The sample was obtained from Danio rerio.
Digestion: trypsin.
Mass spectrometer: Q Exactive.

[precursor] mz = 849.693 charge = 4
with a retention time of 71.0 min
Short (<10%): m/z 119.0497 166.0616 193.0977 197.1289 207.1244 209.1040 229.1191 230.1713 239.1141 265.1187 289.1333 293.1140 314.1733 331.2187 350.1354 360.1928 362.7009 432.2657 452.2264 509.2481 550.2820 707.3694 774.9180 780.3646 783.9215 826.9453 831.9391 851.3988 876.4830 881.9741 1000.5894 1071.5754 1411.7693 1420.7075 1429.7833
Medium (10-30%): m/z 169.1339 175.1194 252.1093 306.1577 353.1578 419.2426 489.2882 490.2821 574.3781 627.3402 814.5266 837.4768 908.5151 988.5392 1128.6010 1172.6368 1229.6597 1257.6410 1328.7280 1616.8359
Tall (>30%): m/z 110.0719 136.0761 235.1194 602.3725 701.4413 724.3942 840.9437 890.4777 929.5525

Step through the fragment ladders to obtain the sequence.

The 4+ precursor ion, m/z 849.693, has neutral mass 3394.743 Da.

Beginning at water plus a proton (19.018), read the y ions from the C-terminus:
y1 175.1194: +156.1016 = R
y2 306.1577: +131.0383 = M
y3 419.2426: +113.0849 = L/I
y4 490.2821: +71.0395 = A
y5 627.3402: +137.0581 = H
y6 724.3942: +97.0540 = P
y7 837.4768: +113.0826 = L/I
y8 908.5151: +71.0383 = A
y9 1071.5754: +163.0603 = Y
y10 1128.6010: +57.0256 = G
y11 1257.6410: +129.0400 = E
y12 1420.7075: +163.0665 = Y
y14 1616.8359: +196.1284 = a gap that fits P + V (order open)
Mass difference, last y ion to MH+: 1778.91 = residues left unassigned

b ladder from the N-terminus, baseline proton = 1.007:
b1 331.2187: +330.2114 = T with the terminal +229.16
b2 432.2657: +101.0470 = T
b3 489.2882: +57.0225 = G
b4 602.3725: +113.0843 = L/I
b5 701.4413: +99.0688 = V
b6 814.5266: +113.0853 = L/I
b7 929.5525: +115.0259 = D
b8 1000.5894: +71.0369 = A
b10 1172.6368: +172.0474 = a gap that fits D + G (order open)
b11 1229.6597: +57.0229 = G
b12 1328.7280: +99.0683 = V
b13 1429.7833: +101.0553 = T

Given the precursor mass, the b ion at 1429.7833 and the y ion at 1616.8359 break bonds that are 350.14 apart: residues left unassigned

That gives (+229.16)-TTGLVLDA<172.0474>GVT<350.14><196.1284>YEGYALPHALMR; these steps do not settle the rest. Mass does not tell L from I, so L stands for either.

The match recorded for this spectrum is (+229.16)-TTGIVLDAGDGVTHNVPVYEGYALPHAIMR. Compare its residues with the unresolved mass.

Gap 172.0474 -> GD (172.048)
Gap 350.14 -> HNV (350.170)
Gap 196.1284 -> PV (196.121)
Calculated mass 3394.755 Da; observed 3394.743 Da.

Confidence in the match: 99%
Peak labels:
724.39 → y6
136.08 → immonium Y
602.37 → b4
701.44 → b5
840.94 → b15(2+)
110.07 → immonium H
929.55 → b7
890.48 → b16(2+)
235.12 → PH internal
490.28 → y4
419.24 → y3
489.29 → b3
1128.60 → y10
908.52 → y8
837.48 → y7
574.38 → a4
814.53 → b6
306.16 → y2
169.13 → VP-28 internal
175.12 → y1
1328.73 → b12
627.34 → y5
1172.64 → b10
252.11 → HN internal
988.54 → b18(2+)
1257.64 → y11
1229.66 → b11
353.16 → THN internal
1616.84 → y14
197.13 → VP internal
314.17 → y5(2+)
350.14 → YEG internal
783.92 → b14(2+)
1420.71 → y12
1429.78 → b13
1000.59 → b8
362.70 → y6(2+)
707.37 → y6-17
1411.77 → b13-18
239.11 → TH internal
265.12 → YE-28 internal
831.94 → b15-18(2+)
209.10 → HA internal
1071.58 → y9
293.11 → YE internal
229.12 → LD internal
207.12 → PH-28 internal
331.22 → b1
360.19 → PVY internal
230.17 → cleaved tag
432.27 → b2
289.13 → y2-17
774.92 → b14-18(2+)
452.23 → VTHN internal
550.28 → PHAIM internal